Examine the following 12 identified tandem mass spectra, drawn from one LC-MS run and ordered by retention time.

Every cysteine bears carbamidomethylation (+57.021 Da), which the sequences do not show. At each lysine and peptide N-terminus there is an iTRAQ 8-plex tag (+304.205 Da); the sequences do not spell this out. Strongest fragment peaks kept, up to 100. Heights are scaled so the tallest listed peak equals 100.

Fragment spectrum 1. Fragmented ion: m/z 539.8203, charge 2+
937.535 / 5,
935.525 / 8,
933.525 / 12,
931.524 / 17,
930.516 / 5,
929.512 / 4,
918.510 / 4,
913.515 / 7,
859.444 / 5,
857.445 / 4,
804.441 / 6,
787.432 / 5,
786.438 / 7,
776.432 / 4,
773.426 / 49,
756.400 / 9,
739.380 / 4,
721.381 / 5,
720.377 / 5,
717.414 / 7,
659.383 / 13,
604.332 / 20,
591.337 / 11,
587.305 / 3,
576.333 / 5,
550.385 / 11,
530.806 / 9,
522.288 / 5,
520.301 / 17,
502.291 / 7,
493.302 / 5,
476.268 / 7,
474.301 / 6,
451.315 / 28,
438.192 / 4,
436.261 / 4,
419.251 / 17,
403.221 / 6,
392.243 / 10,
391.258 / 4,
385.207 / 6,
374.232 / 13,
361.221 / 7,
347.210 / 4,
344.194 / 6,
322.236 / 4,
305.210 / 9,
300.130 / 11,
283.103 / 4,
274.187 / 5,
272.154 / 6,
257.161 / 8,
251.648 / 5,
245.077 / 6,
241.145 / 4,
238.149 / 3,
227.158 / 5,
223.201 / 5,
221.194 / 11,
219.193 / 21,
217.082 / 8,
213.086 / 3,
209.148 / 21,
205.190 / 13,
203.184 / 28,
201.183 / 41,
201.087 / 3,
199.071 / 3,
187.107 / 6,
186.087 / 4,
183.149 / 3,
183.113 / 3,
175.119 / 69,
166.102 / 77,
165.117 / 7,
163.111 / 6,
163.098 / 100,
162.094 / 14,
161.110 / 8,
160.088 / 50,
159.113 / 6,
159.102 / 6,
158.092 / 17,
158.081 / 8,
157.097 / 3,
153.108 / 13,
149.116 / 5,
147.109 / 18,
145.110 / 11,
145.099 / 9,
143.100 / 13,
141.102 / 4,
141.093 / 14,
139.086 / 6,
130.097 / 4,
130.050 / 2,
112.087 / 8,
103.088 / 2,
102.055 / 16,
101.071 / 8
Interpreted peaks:
ion	m/z
y1+	175.119
y2+	274.187
y3+	361.221
y4+	474.301
y6+	659.383
b1+	419.251
b2+	476.268
b3+	604.332
b4+	717.414
b5+	804.441
y1-NH3+	158.092
y2-NH3+	257.161
y3-NH3+	344.194
b3-NH3+	587.305
b5-H2O+	786.438
b5-NH3+	787.432
a1+	391.258
a3+	576.333
precursor-NH3++	530.806
imm Q	101.071
imm R-NH3	112.087
tag ion	305.210
Possible peptides:
1. NGQLSVR isolated at M+1: firm, 99%
Calculated mass: 1076.6245 Da

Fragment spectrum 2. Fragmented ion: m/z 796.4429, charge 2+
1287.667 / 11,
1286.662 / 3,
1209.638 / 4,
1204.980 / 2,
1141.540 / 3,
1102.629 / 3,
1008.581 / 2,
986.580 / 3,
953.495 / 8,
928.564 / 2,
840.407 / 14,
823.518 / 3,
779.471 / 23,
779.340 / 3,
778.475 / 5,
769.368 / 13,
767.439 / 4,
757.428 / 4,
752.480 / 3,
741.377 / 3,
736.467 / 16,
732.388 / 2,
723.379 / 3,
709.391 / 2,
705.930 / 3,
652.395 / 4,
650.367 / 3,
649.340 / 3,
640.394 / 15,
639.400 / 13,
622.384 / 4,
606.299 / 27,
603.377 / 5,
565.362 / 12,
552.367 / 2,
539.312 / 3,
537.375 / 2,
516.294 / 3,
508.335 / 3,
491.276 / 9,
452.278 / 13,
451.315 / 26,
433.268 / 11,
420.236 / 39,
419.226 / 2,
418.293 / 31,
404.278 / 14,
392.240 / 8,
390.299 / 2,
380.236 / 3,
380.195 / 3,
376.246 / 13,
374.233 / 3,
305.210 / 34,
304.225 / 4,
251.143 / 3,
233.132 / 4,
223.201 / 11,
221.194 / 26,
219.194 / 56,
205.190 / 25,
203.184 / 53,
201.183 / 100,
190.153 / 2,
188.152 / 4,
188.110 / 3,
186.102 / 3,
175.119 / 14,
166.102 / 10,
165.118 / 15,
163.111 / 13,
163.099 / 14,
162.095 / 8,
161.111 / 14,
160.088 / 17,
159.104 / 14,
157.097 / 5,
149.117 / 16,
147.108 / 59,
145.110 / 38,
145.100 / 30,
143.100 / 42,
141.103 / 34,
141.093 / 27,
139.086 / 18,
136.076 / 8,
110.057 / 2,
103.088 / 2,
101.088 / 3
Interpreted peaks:
ion	m/z
y1+	451.315
y2+	552.367
y3+	639.400
y4+	752.480
y5+	823.518
y6+	986.580
b1+	420.236
b2+	491.276
b3+	606.299
b4+	769.368
b5+	840.407
b6+	953.495
a1+	392.240
imm Y	136.076
tag ion	305.210
Possible peptides:
1. DAN(deam)YALSTK: firm, 99%
Calculated mass: 1590.8715 Da

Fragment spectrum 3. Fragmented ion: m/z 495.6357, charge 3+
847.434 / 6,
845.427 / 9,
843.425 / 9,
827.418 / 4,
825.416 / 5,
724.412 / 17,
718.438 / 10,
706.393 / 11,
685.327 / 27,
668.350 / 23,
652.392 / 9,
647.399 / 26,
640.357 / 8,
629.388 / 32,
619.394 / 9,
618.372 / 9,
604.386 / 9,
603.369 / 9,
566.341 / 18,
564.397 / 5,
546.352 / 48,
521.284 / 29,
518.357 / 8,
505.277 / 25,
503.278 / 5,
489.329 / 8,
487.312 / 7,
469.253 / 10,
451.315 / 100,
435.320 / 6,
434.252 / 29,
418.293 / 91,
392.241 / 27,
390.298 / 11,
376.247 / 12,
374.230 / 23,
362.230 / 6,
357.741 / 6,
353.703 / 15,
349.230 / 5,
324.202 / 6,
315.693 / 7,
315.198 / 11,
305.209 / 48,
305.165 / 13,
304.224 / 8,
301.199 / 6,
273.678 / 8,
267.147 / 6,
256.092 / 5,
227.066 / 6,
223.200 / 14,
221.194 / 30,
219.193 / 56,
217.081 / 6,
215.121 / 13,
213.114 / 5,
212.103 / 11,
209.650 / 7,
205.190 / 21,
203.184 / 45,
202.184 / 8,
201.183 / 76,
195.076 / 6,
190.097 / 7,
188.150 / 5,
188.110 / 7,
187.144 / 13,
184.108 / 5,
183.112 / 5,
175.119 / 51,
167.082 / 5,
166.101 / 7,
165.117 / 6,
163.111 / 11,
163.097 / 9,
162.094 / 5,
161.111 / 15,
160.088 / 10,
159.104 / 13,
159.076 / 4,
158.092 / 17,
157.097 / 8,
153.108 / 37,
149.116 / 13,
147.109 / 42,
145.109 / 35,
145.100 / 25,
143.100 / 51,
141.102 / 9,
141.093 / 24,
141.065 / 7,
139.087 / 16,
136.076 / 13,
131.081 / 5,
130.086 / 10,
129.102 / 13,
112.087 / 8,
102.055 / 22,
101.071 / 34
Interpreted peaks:
ion	m/z
y1+	451.315
y2+	566.341
y4+	724.412
b1+	418.293
b2+	546.352
b3+	647.399
y4-H2O+	706.393
y4-H2O++	353.703
b3-H2O+	629.388
a1+	390.298
a2+	518.357
imm Q	101.071
tag ion	305.209
Possible peptides:
1. LQTLGTDK isolated at M+1: firm, 99%
Calculated mass: 1482.8867 Da

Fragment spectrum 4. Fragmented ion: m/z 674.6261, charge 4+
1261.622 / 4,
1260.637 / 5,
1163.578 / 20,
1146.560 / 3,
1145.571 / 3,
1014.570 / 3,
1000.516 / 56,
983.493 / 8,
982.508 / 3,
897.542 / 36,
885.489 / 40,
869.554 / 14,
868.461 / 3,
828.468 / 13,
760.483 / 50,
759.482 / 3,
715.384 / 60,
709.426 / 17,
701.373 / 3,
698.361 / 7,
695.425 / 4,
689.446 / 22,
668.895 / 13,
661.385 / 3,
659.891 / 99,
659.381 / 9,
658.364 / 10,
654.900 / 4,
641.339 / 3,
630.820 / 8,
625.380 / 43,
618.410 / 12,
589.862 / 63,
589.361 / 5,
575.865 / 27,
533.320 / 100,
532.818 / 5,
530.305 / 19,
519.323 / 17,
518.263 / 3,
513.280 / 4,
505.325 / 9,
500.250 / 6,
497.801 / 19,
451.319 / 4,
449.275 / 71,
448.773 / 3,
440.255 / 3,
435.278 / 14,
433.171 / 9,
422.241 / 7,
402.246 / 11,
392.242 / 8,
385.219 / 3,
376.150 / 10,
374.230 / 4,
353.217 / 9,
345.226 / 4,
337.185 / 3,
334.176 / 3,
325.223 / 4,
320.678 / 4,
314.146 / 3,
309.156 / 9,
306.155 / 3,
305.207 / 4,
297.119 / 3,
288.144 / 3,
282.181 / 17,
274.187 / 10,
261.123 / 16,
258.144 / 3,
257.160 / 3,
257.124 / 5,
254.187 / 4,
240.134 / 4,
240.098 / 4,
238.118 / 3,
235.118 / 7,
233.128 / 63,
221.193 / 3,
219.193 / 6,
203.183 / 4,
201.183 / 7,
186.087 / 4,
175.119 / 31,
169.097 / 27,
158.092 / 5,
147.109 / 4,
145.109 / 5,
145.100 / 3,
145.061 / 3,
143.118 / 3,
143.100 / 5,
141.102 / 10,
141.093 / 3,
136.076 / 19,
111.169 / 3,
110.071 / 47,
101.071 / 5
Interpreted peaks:
ion	m/z
y1+	175.119
y2+	274.187
y3+	402.246
y4+	530.305
y5+	658.364
y6+	715.384
y7+	828.468
y8+	885.489
y9+	1000.516
y10+	1163.578
y11+	1260.637
y11++	630.820
b1+	392.242
b2+	505.325
b3+	618.410
b4+	689.446
b5+	760.483
b6+	897.542
b6++	449.275
b7++	497.801
b8++	533.320
b9++	589.862
b10++	625.380
b11++	668.895
y1-NH3+	158.092
y2-NH3+	257.160
y3-NH3+	385.219
y4-NH3+	513.280
y5-NH3+	641.339
y6-NH3+	698.361
y8-NH3+	868.461
y9-NH3+	983.493
y10-NH3+	1146.560
b11-H2O++	659.891
b12-H2O++	709.426
a6+	869.554
internal PA-CO	141.102
internal PA	169.097
internal GQ	186.087
internal PY-CO	233.128
internal HP	235.118
internal ASV-H2O	240.134
internal QQ	257.124
internal ASV	258.144
internal PY	261.123
internal PAI	282.181
internal AHP	306.155
internal GQQ	314.146
internal PAIA	353.217
internal PYN(deam)	376.150
internal PYN(deam)G	433.171
imm Q	101.071
imm H	110.071
imm Y	136.076
Possible peptides:
1. SLLAAHPAIASVPYN(deam)GLGQQQVR: good, 90%
Calculated mass: 2694.4760 Da

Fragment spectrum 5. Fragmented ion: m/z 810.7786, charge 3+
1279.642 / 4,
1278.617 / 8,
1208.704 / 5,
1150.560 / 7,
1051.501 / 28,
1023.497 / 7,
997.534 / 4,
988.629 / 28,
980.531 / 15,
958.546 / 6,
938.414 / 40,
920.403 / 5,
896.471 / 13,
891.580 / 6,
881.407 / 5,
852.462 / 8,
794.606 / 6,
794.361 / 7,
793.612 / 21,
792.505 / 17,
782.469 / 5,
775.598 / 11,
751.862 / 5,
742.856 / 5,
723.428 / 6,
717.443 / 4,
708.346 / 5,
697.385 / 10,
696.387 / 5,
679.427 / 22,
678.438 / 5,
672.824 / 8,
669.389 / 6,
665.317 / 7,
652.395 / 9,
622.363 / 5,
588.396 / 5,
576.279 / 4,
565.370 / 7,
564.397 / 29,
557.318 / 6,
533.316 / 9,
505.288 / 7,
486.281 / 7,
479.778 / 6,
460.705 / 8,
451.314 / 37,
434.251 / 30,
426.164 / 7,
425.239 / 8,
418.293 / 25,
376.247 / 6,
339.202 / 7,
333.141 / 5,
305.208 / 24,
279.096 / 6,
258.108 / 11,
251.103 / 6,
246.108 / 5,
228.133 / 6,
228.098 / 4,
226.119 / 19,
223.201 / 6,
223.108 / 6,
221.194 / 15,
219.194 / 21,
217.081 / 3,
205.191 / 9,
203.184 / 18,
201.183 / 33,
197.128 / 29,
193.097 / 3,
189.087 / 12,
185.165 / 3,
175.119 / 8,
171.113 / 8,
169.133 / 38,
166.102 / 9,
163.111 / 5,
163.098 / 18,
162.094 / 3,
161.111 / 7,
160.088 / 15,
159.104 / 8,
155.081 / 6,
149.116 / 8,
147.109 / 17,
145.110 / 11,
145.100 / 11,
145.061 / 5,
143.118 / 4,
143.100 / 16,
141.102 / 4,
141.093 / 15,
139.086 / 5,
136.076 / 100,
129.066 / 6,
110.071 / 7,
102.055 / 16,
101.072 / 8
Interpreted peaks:
ion	m/z
y1+	451.314
y2+	564.397
y3+	679.427
y4+	792.505
y5+	891.580
y6+	988.629
y8+	1208.704
b1+	434.251
b2+	505.288
b3+	665.317
b4+	794.361
b6+	938.414
b7+	1051.501
b8+	1150.560
b10+	1278.617
b6-H2O+	920.403
a7+	1023.497
internal VAG	228.133
internal PVID	425.239
imm E	102.055
imm Y	136.076
tag ion	305.208
Possible peptides:
1. EACESGIVAGYPVIDLK isolated at M+1: firm, 99%
Calculated mass: 2428.3133 Da

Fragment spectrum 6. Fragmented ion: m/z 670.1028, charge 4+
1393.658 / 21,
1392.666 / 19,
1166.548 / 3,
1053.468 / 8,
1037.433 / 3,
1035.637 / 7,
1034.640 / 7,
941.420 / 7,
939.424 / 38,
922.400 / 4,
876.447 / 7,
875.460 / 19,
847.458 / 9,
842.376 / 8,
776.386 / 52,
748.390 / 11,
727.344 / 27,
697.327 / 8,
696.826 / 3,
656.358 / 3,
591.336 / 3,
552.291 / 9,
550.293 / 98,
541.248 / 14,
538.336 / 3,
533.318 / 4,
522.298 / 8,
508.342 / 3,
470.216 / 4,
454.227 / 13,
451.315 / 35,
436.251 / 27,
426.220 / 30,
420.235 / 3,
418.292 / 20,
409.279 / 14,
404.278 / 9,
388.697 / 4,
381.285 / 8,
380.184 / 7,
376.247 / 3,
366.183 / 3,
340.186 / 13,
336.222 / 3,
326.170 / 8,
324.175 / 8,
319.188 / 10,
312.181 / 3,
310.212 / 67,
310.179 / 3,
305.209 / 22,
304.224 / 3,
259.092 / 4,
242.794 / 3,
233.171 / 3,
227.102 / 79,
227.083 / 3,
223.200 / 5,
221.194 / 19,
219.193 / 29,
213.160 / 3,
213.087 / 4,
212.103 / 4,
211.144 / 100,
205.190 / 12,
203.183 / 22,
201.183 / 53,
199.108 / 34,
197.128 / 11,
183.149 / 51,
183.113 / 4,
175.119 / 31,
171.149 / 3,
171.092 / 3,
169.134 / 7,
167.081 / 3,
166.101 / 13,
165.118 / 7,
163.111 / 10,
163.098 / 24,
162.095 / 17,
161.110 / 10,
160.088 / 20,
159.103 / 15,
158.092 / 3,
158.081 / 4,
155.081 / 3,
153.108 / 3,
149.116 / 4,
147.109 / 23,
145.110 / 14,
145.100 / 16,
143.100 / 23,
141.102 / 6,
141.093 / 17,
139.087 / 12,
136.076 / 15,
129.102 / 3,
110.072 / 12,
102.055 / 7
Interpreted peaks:
ion	m/z
y1+	175.119
y2+	312.181
y3+	426.220
y4+	541.248
y6+	727.344
y7+	842.376
y8+	939.424
y8++	470.216
y9+	1053.468
y10+	1166.548
y12++	696.826
b1+	436.251
b2+	550.293
b4+	776.386
b5+	875.460
y1-NH3+	158.092
y8-NH3+	922.400
a2+	522.298
a4+	748.390
a5+	847.458
internal VPL	310.212
internal PEV	326.170
internal PEI	340.186
internal VPLV	409.279
internal PEIN	454.227
imm E	102.055
imm H	110.072
tag ion	305.209
y12++ M+1	697.327
Possible peptides:
1. MNPEVPLVVPEINPDSVDNHR isolated at M+2: firm, 99%
Calculated mass: 2674.3692 Da

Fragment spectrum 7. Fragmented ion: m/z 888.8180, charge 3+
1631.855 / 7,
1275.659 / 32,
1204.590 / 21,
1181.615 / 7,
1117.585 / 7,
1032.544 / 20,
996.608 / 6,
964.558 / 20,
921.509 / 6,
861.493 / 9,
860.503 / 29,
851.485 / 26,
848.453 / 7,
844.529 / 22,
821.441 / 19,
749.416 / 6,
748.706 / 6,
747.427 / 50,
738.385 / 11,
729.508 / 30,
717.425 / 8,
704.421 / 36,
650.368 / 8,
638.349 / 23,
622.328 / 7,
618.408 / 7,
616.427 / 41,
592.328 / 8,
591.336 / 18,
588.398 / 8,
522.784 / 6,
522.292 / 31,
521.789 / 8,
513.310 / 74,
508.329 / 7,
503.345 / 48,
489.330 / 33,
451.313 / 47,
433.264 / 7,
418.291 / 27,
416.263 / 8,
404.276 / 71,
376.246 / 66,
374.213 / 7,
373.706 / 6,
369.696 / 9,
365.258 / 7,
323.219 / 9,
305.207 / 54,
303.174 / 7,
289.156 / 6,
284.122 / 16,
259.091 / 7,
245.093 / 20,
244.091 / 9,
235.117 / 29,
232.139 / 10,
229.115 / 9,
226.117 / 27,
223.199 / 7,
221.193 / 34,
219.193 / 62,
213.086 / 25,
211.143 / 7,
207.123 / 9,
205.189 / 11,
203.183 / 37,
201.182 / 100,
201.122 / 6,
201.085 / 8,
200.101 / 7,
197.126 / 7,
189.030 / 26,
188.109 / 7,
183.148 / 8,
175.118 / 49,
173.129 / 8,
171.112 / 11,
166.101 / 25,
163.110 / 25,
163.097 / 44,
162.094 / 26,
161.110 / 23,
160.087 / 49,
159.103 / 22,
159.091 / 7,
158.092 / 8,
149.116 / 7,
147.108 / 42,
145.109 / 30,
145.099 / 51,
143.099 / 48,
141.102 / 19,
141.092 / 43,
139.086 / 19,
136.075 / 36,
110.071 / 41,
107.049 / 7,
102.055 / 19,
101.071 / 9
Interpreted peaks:
ion	m/z
y1+	175.118
y2+	232.139
y4+	416.263
y5+	513.310
y6+	650.368
y7+	747.427
y7++	374.213
y8+	860.503
y10+	1032.544
y12+	1204.590
y13+	1275.659
b1+	404.276
b2+	503.345
b3+	616.427
b4+	729.508
b5+	844.529
b13+	1631.855
y1-NH3+	158.092
internal AGD	244.091
imm E	102.055
imm H	110.071
Possible peptides:
1. VVIIDTSNEIAGDGDIPHPAIGR isolated at M+1: firm, 98%
Calculated mass: 2662.4233 Da

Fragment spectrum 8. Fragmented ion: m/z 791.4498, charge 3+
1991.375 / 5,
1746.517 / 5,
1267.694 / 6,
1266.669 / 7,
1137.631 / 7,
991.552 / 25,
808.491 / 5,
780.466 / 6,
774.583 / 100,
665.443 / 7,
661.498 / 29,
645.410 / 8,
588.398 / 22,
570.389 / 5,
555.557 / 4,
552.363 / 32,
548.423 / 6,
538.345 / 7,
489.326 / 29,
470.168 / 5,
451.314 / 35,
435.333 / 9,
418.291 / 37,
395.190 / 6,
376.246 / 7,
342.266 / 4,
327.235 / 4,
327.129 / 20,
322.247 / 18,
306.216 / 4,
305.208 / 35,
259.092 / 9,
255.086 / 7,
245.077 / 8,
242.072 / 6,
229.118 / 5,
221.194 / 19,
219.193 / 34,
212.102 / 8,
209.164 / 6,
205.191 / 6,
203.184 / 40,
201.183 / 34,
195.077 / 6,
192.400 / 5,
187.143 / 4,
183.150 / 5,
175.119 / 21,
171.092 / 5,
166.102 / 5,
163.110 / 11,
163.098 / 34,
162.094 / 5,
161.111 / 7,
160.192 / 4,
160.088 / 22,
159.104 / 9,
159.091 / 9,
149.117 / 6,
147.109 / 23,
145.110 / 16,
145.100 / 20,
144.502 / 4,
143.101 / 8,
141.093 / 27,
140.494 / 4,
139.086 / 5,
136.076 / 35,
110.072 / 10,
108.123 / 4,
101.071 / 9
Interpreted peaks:
ion	m/z
y1+	451.314
y2+	552.363
y3+	665.443
y4+	780.466
y6+	991.552
b1+	418.291
b2+	489.326
b3+	588.398
b4+	645.410
b5+	808.491
b8+	1137.631
b9+	1266.669
b3-H2O+	570.389
internal PND	327.129
imm Y	136.076
tag ion	305.208
Possible peptides:
1. LAVGYTLDEIPNDITK isolated at M+2: firm, 99%
Calculated mass: 2369.3304 Da

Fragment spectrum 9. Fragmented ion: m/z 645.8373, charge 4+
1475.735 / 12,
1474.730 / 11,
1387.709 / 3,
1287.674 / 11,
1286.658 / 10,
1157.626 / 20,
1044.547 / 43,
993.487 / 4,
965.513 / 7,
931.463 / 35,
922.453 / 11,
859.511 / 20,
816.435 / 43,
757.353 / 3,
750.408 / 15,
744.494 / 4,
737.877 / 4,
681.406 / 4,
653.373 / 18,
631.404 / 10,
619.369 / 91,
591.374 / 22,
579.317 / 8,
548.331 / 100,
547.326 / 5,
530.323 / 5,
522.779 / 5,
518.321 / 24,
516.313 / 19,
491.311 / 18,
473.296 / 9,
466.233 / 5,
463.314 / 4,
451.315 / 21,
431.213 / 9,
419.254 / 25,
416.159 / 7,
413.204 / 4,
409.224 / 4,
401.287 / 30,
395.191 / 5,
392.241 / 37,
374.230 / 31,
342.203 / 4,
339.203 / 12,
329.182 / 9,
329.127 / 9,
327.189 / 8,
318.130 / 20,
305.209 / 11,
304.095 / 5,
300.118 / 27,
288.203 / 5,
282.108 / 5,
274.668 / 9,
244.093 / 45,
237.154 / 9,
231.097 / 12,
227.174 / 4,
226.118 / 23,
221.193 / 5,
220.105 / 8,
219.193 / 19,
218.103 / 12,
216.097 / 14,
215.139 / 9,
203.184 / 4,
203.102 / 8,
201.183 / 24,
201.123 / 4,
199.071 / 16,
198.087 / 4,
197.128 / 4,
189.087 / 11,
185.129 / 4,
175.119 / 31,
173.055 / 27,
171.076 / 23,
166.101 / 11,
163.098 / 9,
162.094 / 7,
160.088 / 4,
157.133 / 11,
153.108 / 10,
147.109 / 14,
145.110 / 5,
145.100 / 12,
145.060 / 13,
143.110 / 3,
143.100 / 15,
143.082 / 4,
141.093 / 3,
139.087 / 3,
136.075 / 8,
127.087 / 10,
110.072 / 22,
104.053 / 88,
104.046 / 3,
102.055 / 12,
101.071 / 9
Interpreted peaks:
ion	m/z
y1+	175.119
y2+	288.203
y3+	401.287
y4+	516.313
y5+	653.373
y5++	327.189
y6+	816.435
y7+	931.463
y7++	466.233
y8+	1044.547
y8++	522.779
y9+	1157.626
y9++	579.317
y10+	1286.658
y11+	1387.709
y12+	1474.730
y12++	737.877
b1+	392.241
b2+	491.311
b3+	548.331
b4+	619.369
b5+	750.408
b7+	922.453
b8+	993.487
b2-H2O+	473.296
b3-H2O+	530.323
a2+	463.314
a4+	591.374
internal N(deam)G-CO	145.060
internal AI-CO	157.133
internal ST-H2O	171.076
internal N(deam)G	173.055
internal AI	185.129
internal ST	189.087
internal IS	201.123
internal TE-CO	203.102
internal IL	227.174
internal TE	231.097
internal N(deam)GA	244.093
internal STE-H2O	300.118
internal MN(deam)G	304.095
internal STE	318.130
internal GAIS	329.182
internal ILD	342.203
internal ISTE	431.213
imm E	102.055
imm M	104.053
imm H	110.072
imm Y	136.075
tag ion	305.209
y12+ M+1	1475.735
Possible peptides:
1. SVGAMN(deam)GAISTEILDYHDLLR: good, 90%
Calculated mass: 2579.3208 Da

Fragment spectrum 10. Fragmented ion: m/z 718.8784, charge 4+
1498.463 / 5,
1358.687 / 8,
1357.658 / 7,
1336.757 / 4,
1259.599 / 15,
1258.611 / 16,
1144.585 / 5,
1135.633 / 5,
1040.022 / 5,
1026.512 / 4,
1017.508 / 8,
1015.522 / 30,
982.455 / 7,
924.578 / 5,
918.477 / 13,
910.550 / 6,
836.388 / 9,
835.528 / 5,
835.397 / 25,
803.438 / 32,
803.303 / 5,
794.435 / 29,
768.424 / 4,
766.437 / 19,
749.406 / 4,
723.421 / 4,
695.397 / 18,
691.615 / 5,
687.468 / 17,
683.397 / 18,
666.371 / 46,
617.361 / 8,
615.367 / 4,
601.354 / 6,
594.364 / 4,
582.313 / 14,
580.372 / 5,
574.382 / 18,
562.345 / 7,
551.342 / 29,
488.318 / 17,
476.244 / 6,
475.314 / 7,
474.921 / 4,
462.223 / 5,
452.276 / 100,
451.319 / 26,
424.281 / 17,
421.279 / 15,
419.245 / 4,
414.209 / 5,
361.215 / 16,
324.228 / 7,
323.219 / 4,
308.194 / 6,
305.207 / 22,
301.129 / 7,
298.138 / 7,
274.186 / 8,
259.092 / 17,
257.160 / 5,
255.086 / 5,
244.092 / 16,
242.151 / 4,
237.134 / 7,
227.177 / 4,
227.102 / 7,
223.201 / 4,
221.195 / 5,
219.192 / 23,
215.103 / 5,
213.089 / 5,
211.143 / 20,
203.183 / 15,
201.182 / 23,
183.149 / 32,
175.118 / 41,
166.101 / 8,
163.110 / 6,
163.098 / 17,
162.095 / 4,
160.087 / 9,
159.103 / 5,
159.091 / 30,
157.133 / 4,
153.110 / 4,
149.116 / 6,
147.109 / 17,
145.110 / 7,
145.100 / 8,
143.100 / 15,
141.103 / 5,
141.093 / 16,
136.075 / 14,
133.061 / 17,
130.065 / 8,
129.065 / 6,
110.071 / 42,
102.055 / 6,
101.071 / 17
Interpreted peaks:
ion	m/z
y1+	175.118
y2+	274.186
y4+	488.318
y5+	617.361
y6+	803.438
y7+	918.477
y8+	1015.522
y9+	1144.585
y10+	1258.611
y11+	1357.658
b1+	452.276
b2+	551.342
b3+	666.371
b4+	794.435
y2-NH3+	257.160
b10-NH3++	749.406
b15-NH3++	1026.512
a1+	424.281
a4+	766.437
internal PPI	308.194
internal PIL	324.228
internal PPIL	421.279
internal PILYHV	723.421
imm Q	101.071
imm E	102.055
imm H	110.071
imm Y	136.075
imm W	159.091
Possible peptides:
1. FVDQPPILYHVNEPDWETLVR isolated at M+1: good, 95%
Calculated mass: 2870.4910 Da

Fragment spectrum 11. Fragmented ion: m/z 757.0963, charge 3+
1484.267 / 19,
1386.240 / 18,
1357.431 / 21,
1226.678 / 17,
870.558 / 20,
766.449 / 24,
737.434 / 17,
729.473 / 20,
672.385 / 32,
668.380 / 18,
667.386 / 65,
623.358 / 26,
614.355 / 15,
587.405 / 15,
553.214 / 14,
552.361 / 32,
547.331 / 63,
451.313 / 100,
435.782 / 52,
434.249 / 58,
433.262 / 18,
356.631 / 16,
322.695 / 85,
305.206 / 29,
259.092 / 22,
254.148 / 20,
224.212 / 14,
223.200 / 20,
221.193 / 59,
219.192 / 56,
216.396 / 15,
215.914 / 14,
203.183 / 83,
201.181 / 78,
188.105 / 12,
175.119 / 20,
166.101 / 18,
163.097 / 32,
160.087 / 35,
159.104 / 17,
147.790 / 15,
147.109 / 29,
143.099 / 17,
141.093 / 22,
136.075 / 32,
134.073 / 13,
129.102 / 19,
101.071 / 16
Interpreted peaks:
ion	m/z
y1+	451.313
y2+	552.361
y3+	667.386
y4+	766.449
y5++	433.262
b1+	434.249
b2+	547.331
b5+	870.558
tag ion	305.206
Possible peptides:
1. EIPIIASAMDGVVDTK isolated at M+2: firm, 99%
Calculated mass: 2266.2704 Da

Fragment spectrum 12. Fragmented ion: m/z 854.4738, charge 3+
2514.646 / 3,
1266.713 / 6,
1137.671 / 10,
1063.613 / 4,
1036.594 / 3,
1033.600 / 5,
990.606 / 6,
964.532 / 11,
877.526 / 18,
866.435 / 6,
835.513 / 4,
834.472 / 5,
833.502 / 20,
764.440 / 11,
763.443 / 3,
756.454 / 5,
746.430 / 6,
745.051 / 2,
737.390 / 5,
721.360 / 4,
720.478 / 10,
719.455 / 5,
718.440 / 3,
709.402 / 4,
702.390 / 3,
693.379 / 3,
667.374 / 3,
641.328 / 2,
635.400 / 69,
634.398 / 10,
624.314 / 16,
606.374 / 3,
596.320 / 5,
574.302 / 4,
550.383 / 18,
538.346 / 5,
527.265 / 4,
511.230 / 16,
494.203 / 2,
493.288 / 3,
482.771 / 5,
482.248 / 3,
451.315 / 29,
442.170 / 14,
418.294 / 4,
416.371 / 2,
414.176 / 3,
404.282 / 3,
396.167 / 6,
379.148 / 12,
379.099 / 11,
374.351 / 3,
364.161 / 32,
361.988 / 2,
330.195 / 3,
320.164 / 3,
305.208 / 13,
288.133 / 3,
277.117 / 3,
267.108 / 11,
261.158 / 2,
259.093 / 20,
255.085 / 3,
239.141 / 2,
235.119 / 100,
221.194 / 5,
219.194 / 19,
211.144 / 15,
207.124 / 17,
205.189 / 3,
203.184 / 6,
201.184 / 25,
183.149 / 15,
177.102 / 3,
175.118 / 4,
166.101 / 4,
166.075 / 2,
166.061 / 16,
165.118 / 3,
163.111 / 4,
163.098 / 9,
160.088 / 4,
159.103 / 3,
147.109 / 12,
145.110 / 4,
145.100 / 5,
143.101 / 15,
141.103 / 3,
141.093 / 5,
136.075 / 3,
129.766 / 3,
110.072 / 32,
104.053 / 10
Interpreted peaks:
ion	m/z
y1+	451.315
y2+	550.383
y4+	720.478
y5+	835.513
y7+	1033.600
b2+	493.288
b3+	606.374
b4+	719.455
b5+	833.502
b6+	964.532
b7+	1063.613
imm M	104.053
tag ion	305.208
Possible peptides:
1. STLLNMVSGFSSPTDGIVK: good, 90%
Calculated mass: 2560.4032 Da

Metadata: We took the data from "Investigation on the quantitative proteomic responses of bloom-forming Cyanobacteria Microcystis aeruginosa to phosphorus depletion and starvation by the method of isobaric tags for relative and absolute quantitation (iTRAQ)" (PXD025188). Sample organism: Microcystis aeruginosa. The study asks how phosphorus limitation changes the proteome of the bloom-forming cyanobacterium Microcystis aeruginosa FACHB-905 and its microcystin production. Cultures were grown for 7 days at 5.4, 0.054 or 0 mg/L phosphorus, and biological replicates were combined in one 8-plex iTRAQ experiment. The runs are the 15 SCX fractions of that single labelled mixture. The sample: strain: FACHB-905; material: cells; medium: BG-11 with varied phosphorus; time: 7 days; mixed conditions: phosphorus 5.4 mg/L (2 replicates), 0.054 mg/L (3 replicates), 0 mg/L (3 replicates); fraction: SCX fraction 8. Digestion: trypsin. Peptides were fragmented with HCD and the spectra were recorded on Q Exactive HF.